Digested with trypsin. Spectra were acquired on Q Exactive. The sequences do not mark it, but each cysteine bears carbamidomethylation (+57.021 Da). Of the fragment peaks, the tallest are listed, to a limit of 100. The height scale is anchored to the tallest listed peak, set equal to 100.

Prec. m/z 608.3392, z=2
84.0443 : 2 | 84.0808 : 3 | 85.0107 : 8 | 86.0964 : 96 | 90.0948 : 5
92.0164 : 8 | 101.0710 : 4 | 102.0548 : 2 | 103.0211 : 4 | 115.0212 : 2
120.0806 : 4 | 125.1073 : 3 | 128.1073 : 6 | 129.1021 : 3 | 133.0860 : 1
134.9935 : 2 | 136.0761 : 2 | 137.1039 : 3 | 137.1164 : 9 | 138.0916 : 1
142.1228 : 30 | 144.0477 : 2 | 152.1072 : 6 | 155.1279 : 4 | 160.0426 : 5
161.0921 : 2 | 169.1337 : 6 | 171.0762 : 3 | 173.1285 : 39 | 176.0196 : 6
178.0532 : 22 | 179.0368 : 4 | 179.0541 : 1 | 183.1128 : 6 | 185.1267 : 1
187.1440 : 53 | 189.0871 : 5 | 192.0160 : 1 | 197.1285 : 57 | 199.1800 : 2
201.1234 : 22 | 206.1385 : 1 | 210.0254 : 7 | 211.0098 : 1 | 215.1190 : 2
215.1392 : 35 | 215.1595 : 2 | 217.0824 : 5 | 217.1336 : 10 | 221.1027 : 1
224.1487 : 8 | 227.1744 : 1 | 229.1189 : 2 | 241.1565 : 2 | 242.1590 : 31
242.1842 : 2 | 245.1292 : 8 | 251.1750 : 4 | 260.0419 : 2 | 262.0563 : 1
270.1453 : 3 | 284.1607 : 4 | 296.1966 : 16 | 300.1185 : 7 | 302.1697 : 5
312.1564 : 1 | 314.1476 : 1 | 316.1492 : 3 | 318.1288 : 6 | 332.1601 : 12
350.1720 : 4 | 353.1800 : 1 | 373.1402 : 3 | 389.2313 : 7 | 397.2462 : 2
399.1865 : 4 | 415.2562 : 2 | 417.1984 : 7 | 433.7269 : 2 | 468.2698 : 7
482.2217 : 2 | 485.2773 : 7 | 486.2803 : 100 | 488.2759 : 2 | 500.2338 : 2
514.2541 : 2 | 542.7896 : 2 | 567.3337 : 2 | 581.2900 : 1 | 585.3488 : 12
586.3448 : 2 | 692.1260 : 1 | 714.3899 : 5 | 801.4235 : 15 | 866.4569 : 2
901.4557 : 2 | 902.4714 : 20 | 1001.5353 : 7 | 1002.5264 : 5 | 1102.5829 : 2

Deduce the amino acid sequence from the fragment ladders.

For precursor m/z 608.3392 and charge 2+: neutral mass 1214.664 Da.

y series, reading in from the C-terminus, initial value water plus a proton (19.018):
y1 155.1279: +136.1101 = K(+8.01)
y2 242.1590: +87.0311 = S
y3 389.2313: +147.0723 = F
y4 486.2803: +97.0490 = P
y5 585.3488: +99.0685 = V
y6 714.3899: +129.0411 = E
y7 801.4235: +87.0336 = S
y8 902.4714: +101.0479 = T
y9 1001.5353: +99.0639 = V
y10 1102.5829: +101.0476 = T
Between the last y ion and the whole peptide (MH+): 113.09 = L/I

b ions, from the N-terminus, starting at a proton (1.007):
b2 215.1392: +214.1319 = a gap (could be L/I + T, in either order)
b4 415.2562: +200.1170 = a gap (could be L/I + S, or T + V, in either order)

Peptide: ITVTSEVPFSK[+8.0142] | calculated mass: 1214.664 Da. Caveat: nothing in these steps tells L from I.

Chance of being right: 99%
Fragment annotation:
y1 155.1279
y2 242.1590
y3 389.2313
y4 486.2803
y5 585.3488
y6 714.3899
y7 801.4235
y8 902.4714
y9 1001.5353
y10 1102.5829
b2 215.1392
b4 415.2562
y1-H2O 137.1164
y2-H2O 224.1487
y4-H2O 468.2698
y5-H2O 567.3337
y10-H2O++ 542.7896
b2-H2O 197.1285
b3-H2O 296.1966
b4-H2O 397.2462
a2 187.1440
internal TS-CO 161.0921
internal TS-H2O 171.0762
internal TV-CO 173.1285
internal TV-H2O 183.1128
internal TS 189.0871
internal TV 201.1234
internal SE 217.0824
internal PF-CO 217.1336
internal EV 229.1189
internal PF 245.1292
internal TVT-H2O 284.1607
internal TSE-H2O 300.1185
internal TVT 302.1697
internal PFS-H2O 314.1476
internal SEV 316.1492
internal TSE 318.1288
internal PFS 332.1601
internal VTSE 417.1984
imm(E-H2O) 84.0443
imm(L/I) 86.0964
imm(E) 102.0548
imm(F) 120.0806